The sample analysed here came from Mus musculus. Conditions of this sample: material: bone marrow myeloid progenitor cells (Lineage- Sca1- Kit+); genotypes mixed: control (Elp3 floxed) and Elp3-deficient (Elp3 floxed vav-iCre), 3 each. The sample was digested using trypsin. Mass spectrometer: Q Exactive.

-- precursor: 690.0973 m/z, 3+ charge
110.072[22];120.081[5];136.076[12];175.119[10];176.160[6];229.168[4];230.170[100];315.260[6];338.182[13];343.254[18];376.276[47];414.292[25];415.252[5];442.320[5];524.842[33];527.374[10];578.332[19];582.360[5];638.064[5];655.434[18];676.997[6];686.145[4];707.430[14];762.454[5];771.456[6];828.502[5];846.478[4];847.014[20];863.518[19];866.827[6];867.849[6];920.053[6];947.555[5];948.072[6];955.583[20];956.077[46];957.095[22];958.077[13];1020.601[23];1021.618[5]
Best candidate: (tmt)-IAIQHLDK(tmt)ISDK(tmt)
Certainty: 99%
Close rivals: none found
Modified residues: a TMT 6/10/11-plex tag on the N-terminus, a TMT 6/10/11-plex tag on K8 and a TMT 6/10/11-plex tag on K12 | Molecular formula: C85[13C]12H165N20[15N]3O25 | Error: +1.9 ppm | Matched intensity: 64% | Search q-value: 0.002 | Protein match: T-complex protein 1 subunit epsilon (Cct5, P80316) | Protein positions: 143-154 | Observed mass: 2067.270 Da | Order not shown by the fragments: H5-L6, K8-I9, S10-D11
Fragment matches: 110.072 = imm(H), 230.170 = cleaved tag, 315.260 = a1, 343.254 = b1, 376.276 = y1, 414.292 = b2, 524.842 = y5++, 527.374 = b3, 578.332 = y3, 582.360 = y6++, 655.434 = b4, 707.430 = y8++, 762.454 = y9-H2O++, 771.456 = y9++, 847.014 = b11++, 863.518 = y11++, 1020.601 = b7